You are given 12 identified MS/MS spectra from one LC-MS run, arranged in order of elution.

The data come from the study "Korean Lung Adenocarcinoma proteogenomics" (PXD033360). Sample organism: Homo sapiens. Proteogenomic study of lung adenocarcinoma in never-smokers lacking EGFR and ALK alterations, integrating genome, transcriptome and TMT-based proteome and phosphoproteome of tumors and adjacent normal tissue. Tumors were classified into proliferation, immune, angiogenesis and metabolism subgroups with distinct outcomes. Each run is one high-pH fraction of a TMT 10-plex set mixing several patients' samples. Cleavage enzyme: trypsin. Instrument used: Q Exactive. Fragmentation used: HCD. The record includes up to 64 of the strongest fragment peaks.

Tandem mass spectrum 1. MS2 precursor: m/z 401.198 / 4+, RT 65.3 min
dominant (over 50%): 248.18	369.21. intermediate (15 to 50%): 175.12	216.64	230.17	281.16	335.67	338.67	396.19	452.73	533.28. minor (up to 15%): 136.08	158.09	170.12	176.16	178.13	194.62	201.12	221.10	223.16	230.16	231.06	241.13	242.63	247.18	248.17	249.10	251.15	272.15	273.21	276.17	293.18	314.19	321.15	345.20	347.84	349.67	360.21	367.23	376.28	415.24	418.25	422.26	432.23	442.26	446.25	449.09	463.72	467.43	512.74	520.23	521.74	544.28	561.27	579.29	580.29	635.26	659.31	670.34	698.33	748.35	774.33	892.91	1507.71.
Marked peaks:
175.12	y1
216.64	y3++
281.16	y4++
338.67	y5++
396.19	y6++
452.73	y7++
347.84	y8+++
345.20	b1
432.23	b2
561.27	b3
698.33	b4
349.67	b4++
463.72	b6++
158.09	y1-NH3
314.19	y2-NH3
415.24	y3-NH3
544.28	y4-NH3
272.15	y4-H2O++
659.31	y5-NH3
774.33	y6-NH3
512.74	y8-NH3++
533.28	a3
670.34	a4
223.16	HI-CO internal
231.06	DD internal
251.15	HI internal
230.17	tag ion
Potential peptides:
#1 [TMT6plex]-DSEHIDDETRR - 99%
Elemental formula: C61[13C]4H105N20[15N]O26
Protein's organism: Homo sapiens

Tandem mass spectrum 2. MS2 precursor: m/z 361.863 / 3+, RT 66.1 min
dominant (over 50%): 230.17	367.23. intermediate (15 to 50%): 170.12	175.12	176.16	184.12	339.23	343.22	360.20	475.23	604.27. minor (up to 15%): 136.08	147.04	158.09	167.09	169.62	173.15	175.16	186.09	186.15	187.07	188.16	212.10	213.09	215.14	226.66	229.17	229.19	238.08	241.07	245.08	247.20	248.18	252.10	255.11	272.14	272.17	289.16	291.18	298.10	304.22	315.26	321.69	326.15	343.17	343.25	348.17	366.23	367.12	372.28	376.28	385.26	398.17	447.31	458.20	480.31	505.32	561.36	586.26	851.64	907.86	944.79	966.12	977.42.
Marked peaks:
175.12	y1
289.16	y2
360.20	y3
475.23	y4
604.27	y5
367.23	b1
184.12	b1++
480.31	b2
158.09	y1-NH3
272.14	y2-NH3
343.17	y3-NH3
458.20	y4-NH3
586.26	y5-H2O
339.23	a1
186.09	AN internal
187.07	DA internal
245.08	ED internal
230.17	tag ion
Potential peptides:
#1 [TMT6plex]-HLEDANR - 99%
Elemental formula: C42[13C]4H75N14[15N]O15
Protein's organism: Homo sapiens

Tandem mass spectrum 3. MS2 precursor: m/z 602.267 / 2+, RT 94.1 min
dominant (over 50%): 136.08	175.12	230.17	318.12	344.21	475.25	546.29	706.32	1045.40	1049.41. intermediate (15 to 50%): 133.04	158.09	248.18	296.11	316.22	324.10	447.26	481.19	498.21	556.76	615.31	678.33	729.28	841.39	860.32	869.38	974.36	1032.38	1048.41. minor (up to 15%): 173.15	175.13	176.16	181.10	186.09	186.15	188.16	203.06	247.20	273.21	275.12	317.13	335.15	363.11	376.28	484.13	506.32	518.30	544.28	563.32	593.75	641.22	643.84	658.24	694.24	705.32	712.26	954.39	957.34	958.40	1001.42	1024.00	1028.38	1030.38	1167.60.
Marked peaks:
175.12	y1
335.15	y2
498.21	y3
658.24	y4
729.28	y5
860.32	y6
344.21	b1
475.25	b2
546.29	b3
706.32	b4
869.38	b5
158.09	y1-NH3
318.12	y2-NH3
481.19	y3-NH3
641.22	y4-NH3
712.26	y5-NH3
316.22	a1
447.26	a2
518.30	a3
678.33	a4
841.39	a5
593.75	p-NH3++
296.11	C[Carbamidomethyl]Y-CO internal
324.10	C[Carbamidomethyl]Y internal
363.11	MAC[Carbamidomethyl] internal
484.13	C[Carbamidomethyl]YC[Carbamidomethyl] internal
133.04	imm. C(cam)
136.08	imm. Y
230.17	tag ion
Potential peptides:
#1 [TMT6plex]-NMAC[Carbamidomethyl]YC[Carbamidomethyl]R - 99%
Elemental formula: C45[13C]4H79N14[15N]O14S3
Protein's organism: Homo sapiens

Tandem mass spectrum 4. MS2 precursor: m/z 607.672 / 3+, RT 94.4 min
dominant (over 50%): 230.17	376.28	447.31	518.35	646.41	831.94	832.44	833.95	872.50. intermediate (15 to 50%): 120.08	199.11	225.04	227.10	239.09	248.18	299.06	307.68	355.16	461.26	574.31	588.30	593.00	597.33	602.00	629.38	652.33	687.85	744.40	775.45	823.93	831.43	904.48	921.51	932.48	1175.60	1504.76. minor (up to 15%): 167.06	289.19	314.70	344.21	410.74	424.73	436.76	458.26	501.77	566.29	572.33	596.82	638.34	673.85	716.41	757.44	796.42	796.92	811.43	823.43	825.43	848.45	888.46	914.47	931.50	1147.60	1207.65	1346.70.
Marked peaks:
376.28	y1
447.31	y2
518.35	y3
646.41	y4
775.45	y5
872.50	y6
436.76	y6++
1207.65	y9
344.21	b1
458.26	b2
307.68	b3++
424.73	b5++
1175.60	b8
588.30	b8++
652.33	b9++
687.85	b10++
629.38	y4-NH3
757.44	y5-H2O
597.33	b3-NH3
744.40	b4-NH3
831.43	b5-NH3
931.50	b6-H2O
932.48	b6-NH3
1147.60	a8
602.00	p-NH3+++
199.11	TP internal
227.10	PE internal
355.16	PEQ internal
120.08	imm. F
230.17	tag ion
Potential peptides:
#1 [TMT6plex]-NNRFSTPEQAAK[TMT6plex] - 99%
Elemental formula: C73[13C]8H131N21[15N]2O24
Protein's organism: Homo sapiens

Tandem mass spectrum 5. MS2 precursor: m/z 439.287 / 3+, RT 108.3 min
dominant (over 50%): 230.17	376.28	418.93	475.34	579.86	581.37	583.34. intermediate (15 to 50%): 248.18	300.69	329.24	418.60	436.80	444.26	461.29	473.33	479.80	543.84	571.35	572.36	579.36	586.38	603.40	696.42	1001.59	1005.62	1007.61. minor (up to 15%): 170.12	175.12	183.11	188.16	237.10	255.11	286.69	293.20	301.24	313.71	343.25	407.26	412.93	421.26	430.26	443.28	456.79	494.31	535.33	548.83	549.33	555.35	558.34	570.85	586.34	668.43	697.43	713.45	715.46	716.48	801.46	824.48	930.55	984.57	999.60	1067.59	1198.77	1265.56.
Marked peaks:
376.28	y1
475.34	y2
603.40	y3
716.48	y4
436.80	y5++
494.31	y6++
329.24	b1
444.26	b2
300.69	b3++
713.45	b4
421.26	b5++
586.38	y3-NH3
583.34	b3-NH3
696.42	b4-NH3
824.48	b5-NH3
301.24	a1
230.17	tag ion
Potential peptides:
#1 [TMT6plex]-VDRLQVK[TMT6plex] - 99%
Elemental formula: C53[13C]8H108N14[15N]2O15
Protein's organism: Homo sapiens

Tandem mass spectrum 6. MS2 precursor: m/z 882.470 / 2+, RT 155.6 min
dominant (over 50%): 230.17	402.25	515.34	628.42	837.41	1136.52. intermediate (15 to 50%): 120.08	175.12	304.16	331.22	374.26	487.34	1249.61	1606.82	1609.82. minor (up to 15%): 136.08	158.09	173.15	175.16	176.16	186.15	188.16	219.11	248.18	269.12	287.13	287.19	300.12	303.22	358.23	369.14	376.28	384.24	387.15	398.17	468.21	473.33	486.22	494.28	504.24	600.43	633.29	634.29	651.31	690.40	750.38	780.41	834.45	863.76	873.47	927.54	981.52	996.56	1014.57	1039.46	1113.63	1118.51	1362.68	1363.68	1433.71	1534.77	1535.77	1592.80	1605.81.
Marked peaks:
175.12	y1
304.16	y2
504.24	y4
651.31	y5
750.38	y6
837.41	y7
1039.46	y9
1136.52	y10
1249.61	y11
1362.68	y12
1433.71	y13
331.22	b1
402.25	b2
515.34	b3
628.42	b4
927.54	b7
1014.57	b8
1113.63	b9
158.09	y1-NH3
287.13	y2-NH3
634.29	y5-NH3
468.21	y8-NH3++
1118.51	y10-H2O
384.24	b2-H2O
996.56	b8-H2O
303.22	a1
374.26	a2
487.34	a3
600.43	a4
873.47	p-H2O++
219.11	FA internal
300.12	PSD internal
387.15	PSDS internal
486.22	PSDSV internal
633.29	PSDSVF internal
120.08	imm. F
230.17	tag ion
1363.68	y12 13C
Potential peptides:
#1 [TMT6plex]-TALLPSDSVFAEER - 99%
Elemental formula: C75[13C]4H127N18[15N]O26
Protein's organism: Homo sapiens

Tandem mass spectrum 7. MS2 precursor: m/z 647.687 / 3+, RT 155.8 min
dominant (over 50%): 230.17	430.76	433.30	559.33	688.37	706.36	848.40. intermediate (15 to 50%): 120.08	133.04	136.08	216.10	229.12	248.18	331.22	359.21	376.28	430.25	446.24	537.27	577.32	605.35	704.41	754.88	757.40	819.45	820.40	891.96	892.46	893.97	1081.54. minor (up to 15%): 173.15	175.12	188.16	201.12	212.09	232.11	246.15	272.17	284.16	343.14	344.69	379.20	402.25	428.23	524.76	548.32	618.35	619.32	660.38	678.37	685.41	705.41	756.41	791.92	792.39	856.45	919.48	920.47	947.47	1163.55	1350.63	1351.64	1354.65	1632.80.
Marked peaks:
376.28	y1
433.30	y2
548.32	y3
605.35	y4
704.41	y5
430.76	y6++
618.35	y9++
756.41	y11++
791.92	y12++
359.21	b1
430.25	b2
577.32	b3
706.36	b4
819.45	b5
1081.54	b7
619.32	b8++
754.88	b11++
331.22	a1
402.25	a2
678.37	a4
428.23	DRVG internal
537.27	FELF internal
120.08	imm. F
230.17	tag ion
Potential peptides:
#1 [TMT6plex]-EAFELFDRVGDGK[TMT6plex] - 99%
Elemental formula: C82[13C]8H139N19[15N]2O26
Protein's organism: Homo sapiens

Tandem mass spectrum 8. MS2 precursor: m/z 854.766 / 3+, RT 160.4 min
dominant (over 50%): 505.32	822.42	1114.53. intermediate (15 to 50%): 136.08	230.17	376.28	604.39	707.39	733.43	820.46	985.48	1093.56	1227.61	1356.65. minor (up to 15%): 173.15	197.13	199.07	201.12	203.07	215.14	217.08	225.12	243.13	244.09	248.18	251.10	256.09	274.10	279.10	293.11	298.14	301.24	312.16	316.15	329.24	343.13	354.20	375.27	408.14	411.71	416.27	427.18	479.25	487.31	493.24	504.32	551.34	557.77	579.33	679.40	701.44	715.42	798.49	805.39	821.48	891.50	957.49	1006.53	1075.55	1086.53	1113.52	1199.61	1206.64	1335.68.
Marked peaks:
376.28	y1
505.32	y2
604.39	y3
733.43	y4
820.46	y5
891.50	y6
1006.53	y7
1093.56	y8
1206.64	y9
1335.68	y10
329.24	b1
416.27	b2
579.33	b3
707.39	b4
822.42	b5
985.48	b6
1114.53	b7
1227.61	b8
1356.65	b9
487.31	y2-H2O
715.42	y4-H2O
1075.55	y8-H2O
805.39	b5-NH3
301.24	a1
551.34	a3
679.40	a4
957.49	a6
1086.53	a7
1199.61	a8
199.07	SE-H2O internal
201.12	IS internal
203.07	SD internal
215.14	EI-CO internal
217.08	SE internal
225.12	EI-H2O internal
243.13	EI internal
244.09	QD internal
251.10	SY internal
256.09	SDA-H2O internal
274.10	SDA internal
279.10	DY internal
293.11	YE internal
298.14	ISD-H2O internal
316.15	ISD internal
408.14	DYE internal
136.08	imm. Y
230.17	tag ion
Potential peptides:
#1 [TMT6plex]-VSYQDYEIEISDASEVEK[TMT6plex] - 99%
Elemental formula: C107[13C]8H178N22[15N]2O41
Protein's organism: Homo sapiens

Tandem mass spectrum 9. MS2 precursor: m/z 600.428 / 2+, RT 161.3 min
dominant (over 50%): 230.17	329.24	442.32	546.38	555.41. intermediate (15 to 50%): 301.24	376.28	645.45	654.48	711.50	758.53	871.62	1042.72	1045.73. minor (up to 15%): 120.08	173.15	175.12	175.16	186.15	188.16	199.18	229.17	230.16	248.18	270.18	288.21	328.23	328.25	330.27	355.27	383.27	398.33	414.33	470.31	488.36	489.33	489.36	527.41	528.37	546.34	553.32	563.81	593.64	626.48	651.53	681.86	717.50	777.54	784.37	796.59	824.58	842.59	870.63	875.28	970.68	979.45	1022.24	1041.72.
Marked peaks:
376.28	y1
489.36	y2
546.38	y3
645.45	y4
758.53	y5
871.62	y6
329.24	b1
442.32	b2
555.41	b3
654.48	b4
711.50	b5
824.58	b6
528.37	y3-H2O
301.24	a1
414.33	a2
527.41	a3
626.48	a4
796.59	a6
270.18	LVG internal
383.27	LLVG internal
230.17	tag ion
Potential peptides:
#1 [TMT6plex]-VLLVGLK[TMT6plex] - 99%
Elemental formula: C52[13C]8H108N10[15N]2O12
Protein's organism: Homo sapiens

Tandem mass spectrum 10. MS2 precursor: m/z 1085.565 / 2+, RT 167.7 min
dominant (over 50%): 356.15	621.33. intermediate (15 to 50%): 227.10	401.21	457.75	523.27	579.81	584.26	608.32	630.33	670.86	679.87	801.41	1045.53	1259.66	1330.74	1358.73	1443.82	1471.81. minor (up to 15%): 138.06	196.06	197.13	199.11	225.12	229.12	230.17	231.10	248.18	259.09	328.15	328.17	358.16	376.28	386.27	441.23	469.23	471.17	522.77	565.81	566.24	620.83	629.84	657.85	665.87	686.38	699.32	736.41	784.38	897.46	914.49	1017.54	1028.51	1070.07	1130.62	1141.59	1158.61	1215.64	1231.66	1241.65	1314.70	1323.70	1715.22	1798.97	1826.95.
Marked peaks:
231.10	y2
699.32	y6
386.27	b1
686.38	b4
801.41	b5
914.49	b6
1045.53	b7
1158.61	b8
579.81	b8++
1259.66	b9
630.33	b9++
1358.73	b10
679.87	b10++
1471.81	b11
736.41	b11++
1826.95	b14
584.26	y5-H2O
784.38	b5-NH3
897.46	b6-NH3
1028.51	b7-NH3
1141.59	b8-NH3
1241.65	b9-H2O
621.33	b9-H2O++
670.86	b10-H2O++
1017.54	a7
1130.62	a8
1231.66	a9
1330.74	a10
1443.82	a11
1798.97	a14
199.11	PE-CO internal
227.10	PE internal
229.12	DI internal
259.09	EE internal
356.15	PEE internal
358.16	EDI internal
469.23	IPEE internal
230.17	tag ion
Potential peptides:
#1 [TMT6plex]-RGNEDIMITVIPEEIDP - 99%
Elemental formula: C91[13C]4H157N22[15N]O32S
Protein's organism: Homo sapiens

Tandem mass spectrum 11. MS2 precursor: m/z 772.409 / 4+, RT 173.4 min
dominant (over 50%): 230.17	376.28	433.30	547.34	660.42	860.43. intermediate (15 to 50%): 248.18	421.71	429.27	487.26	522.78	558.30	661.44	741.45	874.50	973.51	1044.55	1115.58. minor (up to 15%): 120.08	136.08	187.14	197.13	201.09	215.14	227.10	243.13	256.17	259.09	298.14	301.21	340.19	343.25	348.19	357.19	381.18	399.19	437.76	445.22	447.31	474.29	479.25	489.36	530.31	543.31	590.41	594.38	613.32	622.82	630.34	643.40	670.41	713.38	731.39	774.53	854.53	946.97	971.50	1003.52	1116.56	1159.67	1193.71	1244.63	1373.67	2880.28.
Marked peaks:
376.28	y1
433.30	y2
547.34	y3
660.42	y4
301.21	b1
429.27	b2
543.31	b3
630.34	b4
731.39	b5
860.43	b6
973.51	b7
1044.55	b8
1115.58	b9
1244.63	b10
1373.67	b11
530.31	y3-NH3
643.40	y4-NH3
613.32	b4-NH3
713.38	b5-H2O
187.14	TL-CO internal
197.13	TL-H2O internal
201.09	AE internal
215.14	TL internal
243.13	EL internal
256.17	LAA internal
259.09	EE internal
136.08	imm. Y
230.17	tag ion
Potential peptides:
#1 [TMT6plex]-AQNSTELAAEEYTLM[Oxidation]SIDTIINGK[TMT6plex] - 90%
Elemental formula: C127[13C]8H222N30[15N]2O47S
Protein's organism: Homo sapiens

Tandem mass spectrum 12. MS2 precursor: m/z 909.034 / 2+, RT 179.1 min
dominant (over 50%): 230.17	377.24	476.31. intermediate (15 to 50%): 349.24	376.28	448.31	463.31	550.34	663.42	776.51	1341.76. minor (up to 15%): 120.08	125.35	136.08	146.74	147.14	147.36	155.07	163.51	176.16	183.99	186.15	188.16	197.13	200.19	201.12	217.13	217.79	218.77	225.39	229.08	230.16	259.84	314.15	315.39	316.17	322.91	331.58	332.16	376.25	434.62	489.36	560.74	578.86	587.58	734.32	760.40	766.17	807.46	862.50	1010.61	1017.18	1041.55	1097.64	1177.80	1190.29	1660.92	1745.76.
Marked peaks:
376.28	y1
463.31	y2
550.34	y3
663.42	y4
776.51	y5
1010.61	y7
1097.64	y8
1341.76	y10
377.24	b1
476.31	b2
807.46	b5
1041.55	b7
349.24	a1
448.31	a2
197.13	VP internal
201.12	SL internal
314.15	PFS-H2O internal
332.16	PFS internal
120.08	imm. F
230.17	tag ion
Potential peptides:
#1 [TMT6plex]-FVPFSFSLLSSK[TMT6plex] - 99%
Elemental formula: C83[13C]8H139N15[15N]2O21
Protein's organism: Homo sapiens